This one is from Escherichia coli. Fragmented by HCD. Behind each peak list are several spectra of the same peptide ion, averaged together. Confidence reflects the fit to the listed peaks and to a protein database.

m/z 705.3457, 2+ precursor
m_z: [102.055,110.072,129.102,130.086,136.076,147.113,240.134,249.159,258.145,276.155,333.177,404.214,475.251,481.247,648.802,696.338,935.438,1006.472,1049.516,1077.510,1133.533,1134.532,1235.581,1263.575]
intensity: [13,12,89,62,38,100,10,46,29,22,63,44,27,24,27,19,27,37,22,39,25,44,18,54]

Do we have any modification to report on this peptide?
The answer is no.

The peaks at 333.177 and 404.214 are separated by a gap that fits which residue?
gap=71.037; residue=alanine (A); residue mass=71.037

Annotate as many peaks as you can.
147.113: y1+, 276.155: y2+, 333.177: y3+, 404.214: y4+, 475.251: y5+, 481.247: y9++, 1133.533: y11+, 648.802: y12++, 935.438: b8+, 1006.472: b9+, 1077.510: b10+, 1134.532: b11+, 1263.575: b12+, 129.102: y1-H2O+, 130.086: y1-NH3+, 258.145: y2-H2O+, 249.159: a2+, 1049.516: a10+, 1235.581: a12+, 696.338: precursor-H2O++, 102.055: Imm-E, 136.076: Imm-Y

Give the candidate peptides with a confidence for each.
IYGDRQAMAAGEK
Probability: 99%